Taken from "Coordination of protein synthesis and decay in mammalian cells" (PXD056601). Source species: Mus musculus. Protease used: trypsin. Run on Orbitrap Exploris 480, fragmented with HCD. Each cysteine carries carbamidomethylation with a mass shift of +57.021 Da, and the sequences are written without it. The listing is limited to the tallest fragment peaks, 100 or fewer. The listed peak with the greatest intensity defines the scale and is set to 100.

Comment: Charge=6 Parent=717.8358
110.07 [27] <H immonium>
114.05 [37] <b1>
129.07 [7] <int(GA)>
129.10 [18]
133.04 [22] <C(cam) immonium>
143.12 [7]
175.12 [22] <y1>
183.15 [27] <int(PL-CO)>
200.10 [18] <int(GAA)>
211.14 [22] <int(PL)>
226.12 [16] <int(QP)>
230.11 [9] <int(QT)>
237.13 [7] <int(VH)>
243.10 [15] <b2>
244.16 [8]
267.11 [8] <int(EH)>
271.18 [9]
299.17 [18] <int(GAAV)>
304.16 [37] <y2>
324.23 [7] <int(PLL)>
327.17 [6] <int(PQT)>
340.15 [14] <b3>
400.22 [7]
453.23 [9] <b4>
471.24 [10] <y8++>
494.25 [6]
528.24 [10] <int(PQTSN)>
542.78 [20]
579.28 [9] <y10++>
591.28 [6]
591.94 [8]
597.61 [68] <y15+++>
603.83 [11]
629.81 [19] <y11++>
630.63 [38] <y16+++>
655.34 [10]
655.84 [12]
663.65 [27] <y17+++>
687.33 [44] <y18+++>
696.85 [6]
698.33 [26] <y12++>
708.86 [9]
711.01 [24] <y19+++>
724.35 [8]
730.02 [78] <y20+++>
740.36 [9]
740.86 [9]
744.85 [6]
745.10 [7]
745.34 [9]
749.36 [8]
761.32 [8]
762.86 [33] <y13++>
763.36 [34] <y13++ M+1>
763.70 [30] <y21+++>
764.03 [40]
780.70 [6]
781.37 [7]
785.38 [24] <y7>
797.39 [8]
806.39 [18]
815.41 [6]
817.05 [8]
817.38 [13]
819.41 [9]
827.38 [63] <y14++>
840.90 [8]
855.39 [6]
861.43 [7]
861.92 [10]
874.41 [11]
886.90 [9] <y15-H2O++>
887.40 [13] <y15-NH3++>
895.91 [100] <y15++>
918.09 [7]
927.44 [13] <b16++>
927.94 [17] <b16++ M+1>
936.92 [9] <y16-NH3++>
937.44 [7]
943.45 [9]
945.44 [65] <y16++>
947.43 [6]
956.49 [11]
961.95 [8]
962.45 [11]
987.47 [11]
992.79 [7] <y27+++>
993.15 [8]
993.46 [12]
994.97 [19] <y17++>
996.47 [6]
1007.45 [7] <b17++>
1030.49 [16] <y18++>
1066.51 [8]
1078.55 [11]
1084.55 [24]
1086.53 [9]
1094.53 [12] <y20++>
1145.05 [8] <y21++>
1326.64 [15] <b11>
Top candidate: (ac)-AEPLLTEHQHQPQTSNCTGAAVVHEEHTSERPPSAEER (firm)
Share of listed intensity explained: 70%; Bonds covered: 22 of 37; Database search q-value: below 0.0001; Protein's organism: Mus musculus; Neutral mass: 4300.971 Da; Order not shown by the fragments: L5-Q11, P12-N16, S29-E30, P32-E36